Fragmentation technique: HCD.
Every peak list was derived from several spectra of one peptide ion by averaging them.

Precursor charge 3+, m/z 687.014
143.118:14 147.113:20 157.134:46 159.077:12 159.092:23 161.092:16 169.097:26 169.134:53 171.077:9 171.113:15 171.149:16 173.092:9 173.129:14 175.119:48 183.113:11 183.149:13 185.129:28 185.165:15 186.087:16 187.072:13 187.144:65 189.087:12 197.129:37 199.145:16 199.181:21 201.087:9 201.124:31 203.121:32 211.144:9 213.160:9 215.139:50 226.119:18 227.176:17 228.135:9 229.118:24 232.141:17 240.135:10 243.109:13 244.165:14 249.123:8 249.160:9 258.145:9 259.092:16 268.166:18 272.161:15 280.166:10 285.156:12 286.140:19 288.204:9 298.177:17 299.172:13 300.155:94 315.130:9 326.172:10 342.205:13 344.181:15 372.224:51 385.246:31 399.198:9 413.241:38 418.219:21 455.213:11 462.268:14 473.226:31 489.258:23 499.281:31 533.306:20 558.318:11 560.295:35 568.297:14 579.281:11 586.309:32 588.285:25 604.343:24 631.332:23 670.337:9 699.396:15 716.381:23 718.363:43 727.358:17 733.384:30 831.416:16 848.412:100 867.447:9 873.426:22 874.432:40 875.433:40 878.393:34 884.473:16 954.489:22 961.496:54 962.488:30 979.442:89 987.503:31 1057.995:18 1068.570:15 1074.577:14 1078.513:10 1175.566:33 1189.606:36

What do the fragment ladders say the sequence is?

At charge 3+, a precursor m/z of 687.014 gives a neutral mass of 2058.020 Da.

For the y series, read from the C-terminus and start from water plus a proton (19.018):
y1 175.119: +156.101 = R
y3 418.219: +243.100 = a gap that fits D + Q, or E + N, or G + W (order open)
y4 489.258: +71.039 = A
y5 560.295: +71.037 = A
y6 631.332: +71.037 = A
y7 718.363: +87.031 = S
y 878.393: +160.030 = a gap that fits C + G (order open)
y 979.442: +101.049 = T
y 1078.513: +99.071 = V
y 1175.566: +97.053 = P
Step from the last y ion to MH+: 883.46 = an open gap

b series from the N-terminal end, starting value H+ (1.007):
b2 215.139: +214.132 = a gap that fits L/I + T (order open)
b3 344.181: +129.042 = E
b4 473.226: +129.045 = E
b5 586.309: +113.083 = L/I
b6 699.396: +113.087 = L/I
b8 884.473: +185.077 = a gap that fits A + N, or G + Q (order open)

These singly charged ions give only part of the sequence: {214.132}EELL{185.077}PVT{160.030}SAAA{243.100}R. Any L could be I.

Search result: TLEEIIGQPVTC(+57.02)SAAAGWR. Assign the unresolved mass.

214.132 = TL (calculated 214.132)
185.077 = GQ (calculated 185.080)
160.030 = C(+57.02) (calculated 160.031)
243.100 = GW (calculated 243.101)
Whole peptide: calculated 2058.020 Da, measured 2058.020.

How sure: confident, 99%
Matched peaks: 979.442 y9; 187.144 a2; 215.139 b2; 175.119 y1; 718.363 y7; 413.241 internal EIIG; 197.129 b2-H2O; 560.295 y5; 878.393 y8; 1175.566 y11; 586.309 b5; 473.226 b4; 588.285 y11 2+; 159.092 imm W; 489.258 y4; 631.332 y6; 418.219 y3; 298.177 internal PVT; 884.473 b8; 344.181 b3; 699.396 b6; 568.297 b5-H2O; 299.172 internal IGQ; 579.281 y11-H2O 2+; 558.318 a5; 455.213 b4-H2O; 326.172 b3-H2O; 1078.513 y10; 280.166 internal PVT-H2O; 867.447 b8-NH3